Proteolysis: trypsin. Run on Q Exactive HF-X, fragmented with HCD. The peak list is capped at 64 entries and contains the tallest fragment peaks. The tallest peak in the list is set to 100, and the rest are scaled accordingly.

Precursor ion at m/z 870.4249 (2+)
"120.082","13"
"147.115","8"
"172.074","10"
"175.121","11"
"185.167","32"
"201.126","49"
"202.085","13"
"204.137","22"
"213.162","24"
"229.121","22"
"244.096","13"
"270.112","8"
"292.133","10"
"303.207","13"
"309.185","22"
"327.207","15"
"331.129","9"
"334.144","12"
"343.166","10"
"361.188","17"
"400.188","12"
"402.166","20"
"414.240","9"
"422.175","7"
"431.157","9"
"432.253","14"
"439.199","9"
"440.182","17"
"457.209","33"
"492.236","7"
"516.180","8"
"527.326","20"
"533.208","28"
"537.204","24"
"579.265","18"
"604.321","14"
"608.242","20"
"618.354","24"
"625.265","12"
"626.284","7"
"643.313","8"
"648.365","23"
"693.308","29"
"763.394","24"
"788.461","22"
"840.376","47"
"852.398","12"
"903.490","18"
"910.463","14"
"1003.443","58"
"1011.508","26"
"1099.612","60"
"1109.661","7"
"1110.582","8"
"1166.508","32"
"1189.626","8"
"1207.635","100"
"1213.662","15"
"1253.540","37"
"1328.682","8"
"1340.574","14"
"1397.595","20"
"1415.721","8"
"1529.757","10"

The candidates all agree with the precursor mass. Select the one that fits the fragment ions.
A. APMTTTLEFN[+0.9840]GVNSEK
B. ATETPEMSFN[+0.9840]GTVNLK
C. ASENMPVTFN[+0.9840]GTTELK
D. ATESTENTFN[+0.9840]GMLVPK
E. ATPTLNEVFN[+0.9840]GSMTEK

C, sequence ASENMPVTFN[+0.9840]GTTELK.

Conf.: 0.99
Matched peaks: 120.082: imm(F), 147.115: y1, 270.112: b3-H2O, 331.129: internal SEN, 402.166: b4, 516.180: b5-NH3, 533.208: b5, 604.321: y11 2+, 648.365: y6, 763.394: y7, 910.463: y8, 1011.508: y9, 1110.582: y10, 1189.626: y11-H2O, 1207.635: y11